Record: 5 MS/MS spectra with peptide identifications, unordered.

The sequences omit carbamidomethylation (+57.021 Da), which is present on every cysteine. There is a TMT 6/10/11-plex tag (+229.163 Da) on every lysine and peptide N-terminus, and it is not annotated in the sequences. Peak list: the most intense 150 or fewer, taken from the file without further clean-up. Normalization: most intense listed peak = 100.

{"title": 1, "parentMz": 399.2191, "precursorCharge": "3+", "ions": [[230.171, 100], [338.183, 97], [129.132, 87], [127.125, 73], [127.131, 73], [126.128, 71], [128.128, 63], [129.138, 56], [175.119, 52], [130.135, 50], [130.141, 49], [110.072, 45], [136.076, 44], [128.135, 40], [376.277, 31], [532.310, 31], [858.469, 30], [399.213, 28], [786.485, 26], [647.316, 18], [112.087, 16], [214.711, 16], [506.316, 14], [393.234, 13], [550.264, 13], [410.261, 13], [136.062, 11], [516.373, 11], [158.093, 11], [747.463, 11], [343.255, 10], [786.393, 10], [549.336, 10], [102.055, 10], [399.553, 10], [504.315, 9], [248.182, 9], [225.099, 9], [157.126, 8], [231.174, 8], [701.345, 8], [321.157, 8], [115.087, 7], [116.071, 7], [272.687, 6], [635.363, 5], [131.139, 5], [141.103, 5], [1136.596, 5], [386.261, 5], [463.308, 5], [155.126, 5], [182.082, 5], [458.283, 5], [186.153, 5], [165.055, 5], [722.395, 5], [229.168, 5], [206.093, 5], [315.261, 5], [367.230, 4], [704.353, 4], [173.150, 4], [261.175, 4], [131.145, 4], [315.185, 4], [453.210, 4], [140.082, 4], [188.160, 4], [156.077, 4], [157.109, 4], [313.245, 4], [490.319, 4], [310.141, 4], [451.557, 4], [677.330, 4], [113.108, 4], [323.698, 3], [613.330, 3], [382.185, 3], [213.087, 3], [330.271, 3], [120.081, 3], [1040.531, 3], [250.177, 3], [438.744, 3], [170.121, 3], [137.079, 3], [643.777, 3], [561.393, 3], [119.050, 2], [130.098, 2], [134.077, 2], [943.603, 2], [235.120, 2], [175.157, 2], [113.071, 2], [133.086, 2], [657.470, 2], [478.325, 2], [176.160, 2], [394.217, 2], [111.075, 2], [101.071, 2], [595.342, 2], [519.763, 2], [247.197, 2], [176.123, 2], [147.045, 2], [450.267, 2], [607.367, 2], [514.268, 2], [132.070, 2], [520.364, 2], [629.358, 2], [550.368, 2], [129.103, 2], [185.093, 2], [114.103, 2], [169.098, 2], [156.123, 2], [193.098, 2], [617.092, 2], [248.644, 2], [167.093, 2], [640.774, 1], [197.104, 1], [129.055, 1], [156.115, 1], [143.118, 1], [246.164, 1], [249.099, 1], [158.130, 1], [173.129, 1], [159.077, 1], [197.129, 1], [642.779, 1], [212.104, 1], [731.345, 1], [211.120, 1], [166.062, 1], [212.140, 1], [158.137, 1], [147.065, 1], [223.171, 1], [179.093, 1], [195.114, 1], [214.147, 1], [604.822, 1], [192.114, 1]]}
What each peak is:
230.17 cleaved tag
338.18 y2
129.13 reporter
127.13 reporter
127.13 reporter
126.13 reporter
128.13 reporter
129.14 reporter
175.12 y1
130.14 reporter
130.14 reporter
136.08 Imm-Y
128.14 reporter
532.31 b2-NH3
858.47 b5
647.32 y5
112.09 Imm-R-NH3
393.23 b1
550.26 y4
158.09 y1-NH3
786.39 y6-NH3
549.34 b2
231.17 cleaved tag 13C
321.16 y2-NH3
131.14 reporter
131.15 reporter
315.19 b3-NH3++
453.21 y3
157.11 y1-H2O
310.14 int(PPD)
323.70 b3++
137.08 Imm-Y 13C
176.12 y1 13C
629.36 b3-NH3
ID: YRPPDYR [0.99]
Bonds covered: 6 of 6
Species: Homo sapiens

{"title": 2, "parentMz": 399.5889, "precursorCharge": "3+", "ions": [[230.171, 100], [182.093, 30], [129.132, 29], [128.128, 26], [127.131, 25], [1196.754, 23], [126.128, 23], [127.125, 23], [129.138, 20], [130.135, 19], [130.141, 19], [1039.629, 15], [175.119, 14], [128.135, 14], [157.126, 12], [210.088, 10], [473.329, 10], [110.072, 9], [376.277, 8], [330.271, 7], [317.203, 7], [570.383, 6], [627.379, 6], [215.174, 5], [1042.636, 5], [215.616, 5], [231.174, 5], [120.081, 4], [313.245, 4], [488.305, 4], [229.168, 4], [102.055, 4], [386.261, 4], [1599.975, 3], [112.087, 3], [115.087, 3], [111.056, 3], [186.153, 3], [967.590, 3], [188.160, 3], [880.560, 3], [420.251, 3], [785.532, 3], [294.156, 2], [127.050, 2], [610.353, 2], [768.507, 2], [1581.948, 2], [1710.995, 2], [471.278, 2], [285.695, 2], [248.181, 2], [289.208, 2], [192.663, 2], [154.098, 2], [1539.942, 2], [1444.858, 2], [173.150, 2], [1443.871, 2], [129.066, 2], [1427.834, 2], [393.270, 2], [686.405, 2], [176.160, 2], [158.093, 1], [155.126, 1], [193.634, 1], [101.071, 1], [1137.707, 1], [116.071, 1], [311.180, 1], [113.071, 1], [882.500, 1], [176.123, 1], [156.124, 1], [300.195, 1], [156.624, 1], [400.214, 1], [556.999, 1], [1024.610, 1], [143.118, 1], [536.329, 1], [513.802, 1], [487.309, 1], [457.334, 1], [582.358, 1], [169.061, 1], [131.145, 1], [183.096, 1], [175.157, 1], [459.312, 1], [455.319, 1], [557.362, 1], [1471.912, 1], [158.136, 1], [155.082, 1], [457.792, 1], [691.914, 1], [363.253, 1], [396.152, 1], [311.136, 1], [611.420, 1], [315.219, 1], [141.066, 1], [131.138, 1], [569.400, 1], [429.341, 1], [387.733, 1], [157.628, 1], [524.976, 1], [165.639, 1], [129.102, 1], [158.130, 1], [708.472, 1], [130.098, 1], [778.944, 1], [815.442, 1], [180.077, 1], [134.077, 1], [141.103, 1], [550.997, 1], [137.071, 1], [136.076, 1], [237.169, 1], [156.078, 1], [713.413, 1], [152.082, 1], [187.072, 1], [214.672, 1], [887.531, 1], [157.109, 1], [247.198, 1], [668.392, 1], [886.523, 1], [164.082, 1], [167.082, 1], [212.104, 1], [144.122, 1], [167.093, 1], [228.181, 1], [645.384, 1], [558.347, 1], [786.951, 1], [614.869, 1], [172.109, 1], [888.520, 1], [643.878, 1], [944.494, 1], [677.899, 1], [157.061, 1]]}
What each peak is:
230.17 cleaved tag
129.13 reporter
128.13 reporter
127.13 reporter
1196.75 precursor
126.13 reporter
127.13 reporter
129.14 reporter
130.14 reporter
130.14 reporter
128.14 reporter
473.33 y2
376.28 y1
317.20 b1
570.38 y3
627.38 b4
231.17 cleaved tag 13C
386.26 a2
112.09 Imm-R-NH3
880.56 y6
610.35 b4-NH3
471.28 b3
285.70 y3++
289.21 a1
131.15 reporter
455.32 y2-H2O
131.14 reporter
708.47 y4-H2O
237.17 y2++
ID: SPGRPPK [0.90]
Bonds covered: 5 of 6
Species: Homo sapiens

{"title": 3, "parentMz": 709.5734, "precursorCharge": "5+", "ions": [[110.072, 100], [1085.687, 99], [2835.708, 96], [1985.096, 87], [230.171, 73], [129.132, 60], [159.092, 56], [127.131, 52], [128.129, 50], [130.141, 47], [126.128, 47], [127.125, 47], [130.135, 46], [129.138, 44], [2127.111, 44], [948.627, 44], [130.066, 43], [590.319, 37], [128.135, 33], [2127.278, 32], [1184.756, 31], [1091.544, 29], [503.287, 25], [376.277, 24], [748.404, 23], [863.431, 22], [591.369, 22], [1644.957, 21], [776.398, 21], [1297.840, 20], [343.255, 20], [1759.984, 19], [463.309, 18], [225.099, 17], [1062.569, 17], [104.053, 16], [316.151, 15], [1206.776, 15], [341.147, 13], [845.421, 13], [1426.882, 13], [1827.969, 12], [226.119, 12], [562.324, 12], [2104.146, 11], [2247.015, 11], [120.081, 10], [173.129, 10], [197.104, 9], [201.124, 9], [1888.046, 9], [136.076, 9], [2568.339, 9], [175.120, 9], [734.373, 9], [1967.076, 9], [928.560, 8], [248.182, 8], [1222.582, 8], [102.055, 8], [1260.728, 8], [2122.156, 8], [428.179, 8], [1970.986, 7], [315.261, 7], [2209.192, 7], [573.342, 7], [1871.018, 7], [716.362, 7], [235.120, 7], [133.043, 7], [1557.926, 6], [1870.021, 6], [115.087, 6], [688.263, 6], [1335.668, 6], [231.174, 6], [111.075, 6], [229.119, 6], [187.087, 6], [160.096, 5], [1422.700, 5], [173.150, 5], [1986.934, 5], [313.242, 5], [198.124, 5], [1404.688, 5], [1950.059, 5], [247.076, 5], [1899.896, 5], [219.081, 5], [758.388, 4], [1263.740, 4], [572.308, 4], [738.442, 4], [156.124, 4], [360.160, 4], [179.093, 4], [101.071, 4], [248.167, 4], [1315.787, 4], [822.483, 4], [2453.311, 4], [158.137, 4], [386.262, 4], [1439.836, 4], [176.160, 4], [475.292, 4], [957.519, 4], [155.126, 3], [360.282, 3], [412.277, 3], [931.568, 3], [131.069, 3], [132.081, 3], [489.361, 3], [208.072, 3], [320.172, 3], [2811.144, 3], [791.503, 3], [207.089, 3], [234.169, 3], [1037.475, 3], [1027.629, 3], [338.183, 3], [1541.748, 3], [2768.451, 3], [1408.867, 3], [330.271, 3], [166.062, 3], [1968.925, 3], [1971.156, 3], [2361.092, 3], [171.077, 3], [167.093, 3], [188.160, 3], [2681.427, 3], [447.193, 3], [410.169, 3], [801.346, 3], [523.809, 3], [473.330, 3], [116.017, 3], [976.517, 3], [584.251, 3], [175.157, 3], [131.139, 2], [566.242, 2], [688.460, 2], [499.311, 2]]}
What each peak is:
110.07 Imm-H
1085.69 y5
1985.10 y13
230.17 cleaved tag
129.13 reporter
159.09 Imm-W
127.13 reporter
128.13 reporter
130.14 reporter
126.13 reporter
127.13 reporter
130.14 reporter
129.14 reporter
948.63 y4
590.32 b3
128.14 reporter
1184.76 y6
1091.54 b7
503.29 b2
376.28 y1
748.40 a4
863.43 b5
591.37 y3
1644.96 y10
776.40 b4
1297.84 y7
343.26 b1
1759.98 y11
463.31 y2
225.10 int(SH)
104.05 Imm-M
316.15 int(SLD)
341.15 int(PQD)
845.42 b5-H2O
1426.88 y8
226.12 int(PQ)
562.32 a3
2104.15 y14-H2O
2247.02 b17
173.13 int(SL-CO)
197.10 int(SH-CO)
201.12 int(SL)
1888.05 y12
2568.34 y18
1967.08 y13-H2O
1222.58 b8
102.06 Imm-E
2122.16 y14
428.18 int(PQDS)
315.26 a1
2209.19 y15
1871.02 y12-H2O 13C
235.12 int(HP)
133.04 Imm-C(cam)
1557.93 y9
1870.02 y12-H2O
688.26 int(PQDSME)
1335.67 b9
231.17 cleaved tag 13C
111.08 Imm-H 13C
229.12 int(LD)
160.10 Imm-W 13C
1422.70 b10
1986.93 b15
198.12 int(PQ-CO)
1404.69 b10-H2O
247.08 int(DM)
1899.90 b14
219.08 int(SM)
758.39 b4-H2O
572.31 b3-H2O
360.16 int(LDM)
101.07 Imm-Q
2453.31 y17
475.29 a2
320.17 int(LSH-H2O)
207.09 int(SH-H2O)
338.18 int(LSH)
1541.75 b11-H2O
2768.45 y20
1408.87 y8-H2O
1968.93 b15-H2O
2681.43 y19
447.19 int(SLDM)
976.52 b6
131.14 reporter
ID: ICSWSLDMLSHPQDSMELVHKQSK [0.99]
Bonds covered: 23 of 23
Species: Homo sapiens

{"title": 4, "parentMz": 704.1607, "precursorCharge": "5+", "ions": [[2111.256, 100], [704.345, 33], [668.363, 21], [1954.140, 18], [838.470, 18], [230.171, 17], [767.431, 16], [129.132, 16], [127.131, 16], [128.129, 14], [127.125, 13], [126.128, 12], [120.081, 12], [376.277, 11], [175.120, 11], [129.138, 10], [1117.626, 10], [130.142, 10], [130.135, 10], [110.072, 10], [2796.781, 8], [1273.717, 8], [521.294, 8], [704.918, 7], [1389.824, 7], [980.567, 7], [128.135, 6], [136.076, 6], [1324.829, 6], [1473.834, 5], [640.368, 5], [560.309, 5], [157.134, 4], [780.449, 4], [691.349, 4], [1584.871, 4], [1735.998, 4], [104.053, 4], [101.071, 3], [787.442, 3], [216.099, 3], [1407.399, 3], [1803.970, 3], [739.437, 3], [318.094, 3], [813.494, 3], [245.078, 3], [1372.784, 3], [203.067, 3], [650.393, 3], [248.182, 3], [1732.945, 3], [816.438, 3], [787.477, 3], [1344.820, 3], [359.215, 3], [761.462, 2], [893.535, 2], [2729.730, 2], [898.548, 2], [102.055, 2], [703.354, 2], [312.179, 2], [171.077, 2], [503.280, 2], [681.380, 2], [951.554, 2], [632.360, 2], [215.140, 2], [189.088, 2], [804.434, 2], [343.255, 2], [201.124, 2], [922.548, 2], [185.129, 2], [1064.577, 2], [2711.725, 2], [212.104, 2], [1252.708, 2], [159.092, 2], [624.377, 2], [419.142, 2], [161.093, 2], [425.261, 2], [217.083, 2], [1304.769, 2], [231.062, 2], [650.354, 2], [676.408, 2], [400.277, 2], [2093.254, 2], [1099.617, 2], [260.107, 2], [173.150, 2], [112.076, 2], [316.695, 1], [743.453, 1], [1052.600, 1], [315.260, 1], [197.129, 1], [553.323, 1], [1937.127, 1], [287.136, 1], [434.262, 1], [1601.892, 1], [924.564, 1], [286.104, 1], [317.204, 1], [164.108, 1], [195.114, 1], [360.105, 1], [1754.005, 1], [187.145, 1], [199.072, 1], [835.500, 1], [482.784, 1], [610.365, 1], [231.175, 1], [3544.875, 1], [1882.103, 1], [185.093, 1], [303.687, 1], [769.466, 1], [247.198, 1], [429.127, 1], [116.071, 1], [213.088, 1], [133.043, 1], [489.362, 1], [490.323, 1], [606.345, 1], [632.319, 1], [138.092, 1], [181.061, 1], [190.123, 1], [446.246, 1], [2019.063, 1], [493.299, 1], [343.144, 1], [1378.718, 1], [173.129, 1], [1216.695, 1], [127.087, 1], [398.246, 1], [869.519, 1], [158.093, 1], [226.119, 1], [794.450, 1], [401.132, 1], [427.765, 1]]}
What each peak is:
668.36 b4
838.47 b6
230.17 cleaved tag
767.43 b5
129.13 reporter
127.13 reporter
128.13 reporter
127.13 reporter
126.13 reporter
120.08 Imm-F
175.12 y1
129.14 reporter
1117.63 y9
130.14 reporter
130.14 reporter
110.07 Imm-H
1273.72 y11
521.29 b3
980.57 y8
128.14 reporter
1473.83 y13
640.37 a4
780.45 y6
1584.87 y14-NH3
104.05 Imm-M
101.07 Imm-Q
1803.97 y16
739.44 a5
318.09 int(SDD)
1372.78 y12
1732.95 y15
893.54 y7
102.06 Imm-E
312.18 y2
503.28 b3-H2O
681.38 y5
951.55 b7
419.14 int(TSDD)
425.26 y3
650.35 b4-H2O
1099.62 y9-H2O
1052.60 b8
553.32 y4
287.14 int(SQA)
434.26 b2
1601.89 y14
360.11 int(DDE)
231.18 cleaved tag 13C
2019.06 y18
493.30 a3
1216.70 y10
158.09 y1-NH3
ID: GFSFVAITSDDESQAMQTVGVHSIVQQLHR [0.99]
Bonds covered: 24 of 29
Species: Homo sapiens

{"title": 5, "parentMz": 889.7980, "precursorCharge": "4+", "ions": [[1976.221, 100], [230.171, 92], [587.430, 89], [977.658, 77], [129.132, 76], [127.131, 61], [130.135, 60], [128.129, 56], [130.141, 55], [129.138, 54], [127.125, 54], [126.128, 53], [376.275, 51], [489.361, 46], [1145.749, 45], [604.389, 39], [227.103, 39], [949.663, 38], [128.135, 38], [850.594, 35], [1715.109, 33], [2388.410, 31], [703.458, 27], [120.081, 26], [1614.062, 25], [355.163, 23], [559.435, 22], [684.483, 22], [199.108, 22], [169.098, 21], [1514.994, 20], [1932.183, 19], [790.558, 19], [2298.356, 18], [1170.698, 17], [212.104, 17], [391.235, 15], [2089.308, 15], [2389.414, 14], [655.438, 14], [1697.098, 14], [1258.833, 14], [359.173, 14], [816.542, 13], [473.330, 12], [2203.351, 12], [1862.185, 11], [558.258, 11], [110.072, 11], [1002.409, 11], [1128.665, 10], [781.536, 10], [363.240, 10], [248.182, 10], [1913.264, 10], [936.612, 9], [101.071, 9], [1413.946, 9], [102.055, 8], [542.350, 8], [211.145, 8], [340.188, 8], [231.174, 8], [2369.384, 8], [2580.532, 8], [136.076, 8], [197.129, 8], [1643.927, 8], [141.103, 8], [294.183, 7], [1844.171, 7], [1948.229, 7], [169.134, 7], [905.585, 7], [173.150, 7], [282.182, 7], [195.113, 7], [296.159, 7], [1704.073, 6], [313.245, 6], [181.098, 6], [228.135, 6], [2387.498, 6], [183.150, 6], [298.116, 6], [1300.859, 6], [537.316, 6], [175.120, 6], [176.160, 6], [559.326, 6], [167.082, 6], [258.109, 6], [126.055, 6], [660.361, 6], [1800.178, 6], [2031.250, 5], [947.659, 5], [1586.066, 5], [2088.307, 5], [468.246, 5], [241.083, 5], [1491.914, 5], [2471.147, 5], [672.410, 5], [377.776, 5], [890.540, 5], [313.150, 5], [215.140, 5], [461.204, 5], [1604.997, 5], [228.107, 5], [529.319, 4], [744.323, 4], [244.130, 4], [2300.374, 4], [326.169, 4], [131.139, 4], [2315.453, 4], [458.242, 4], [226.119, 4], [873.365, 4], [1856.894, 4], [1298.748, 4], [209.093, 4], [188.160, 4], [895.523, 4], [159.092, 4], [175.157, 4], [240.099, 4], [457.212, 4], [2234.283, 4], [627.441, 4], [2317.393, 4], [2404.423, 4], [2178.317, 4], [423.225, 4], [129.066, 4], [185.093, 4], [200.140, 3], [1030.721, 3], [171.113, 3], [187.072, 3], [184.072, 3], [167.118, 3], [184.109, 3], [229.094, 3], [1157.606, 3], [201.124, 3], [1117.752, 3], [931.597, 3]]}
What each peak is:
230.17 cleaved tag
587.43 b1
977.66 b5
129.13 reporter
127.13 reporter
130.14 reporter
128.13 reporter
130.14 reporter
129.14 reporter
127.13 reporter
126.13 reporter
376.28 y1
489.36 y2
1145.75 b7
604.39 y3
949.66 a5
128.14 reporter
703.46 y4
120.08 Imm-F
355.16 int(PEQ)
559.44 a1
684.48 b2
2298.36 y17
1170.70 y8
391.24 int(PPPV)
655.44 int(LPSK)
1258.83 b8
816.54 y5
781.54 b3
1913.26 b12
101.07 Imm-Q
102.06 Imm-E
542.35 int(PSK)
231.17 cleaved tag 13C
1643.93 y13
294.18 y3-NH3++
282.18 int(PAL)
559.33 int(PPPVPA)
1800.18 b11
468.25 int(PEQL)
131.14 reporter
2315.45 b16
226.12 int(GAP)
1298.75 y10
1117.75 a7
ID: KPPPVPALPSKLPTFGAPEQLVDLK [0.99]
Bonds covered: 16 of 24
Species: Homo sapiens

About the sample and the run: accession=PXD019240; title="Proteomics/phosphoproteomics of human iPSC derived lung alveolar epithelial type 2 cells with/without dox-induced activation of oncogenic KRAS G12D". Species sampled: Homo sapiens. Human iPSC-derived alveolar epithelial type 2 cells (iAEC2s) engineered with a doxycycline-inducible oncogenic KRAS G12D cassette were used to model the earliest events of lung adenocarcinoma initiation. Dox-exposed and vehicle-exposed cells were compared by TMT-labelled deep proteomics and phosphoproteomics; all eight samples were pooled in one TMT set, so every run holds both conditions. Digested with trypsin. Instrument = Q Exactive HF-X. Peaks come from MaxQuant's processed lists, in which most multiply charged fragments are given as 1+.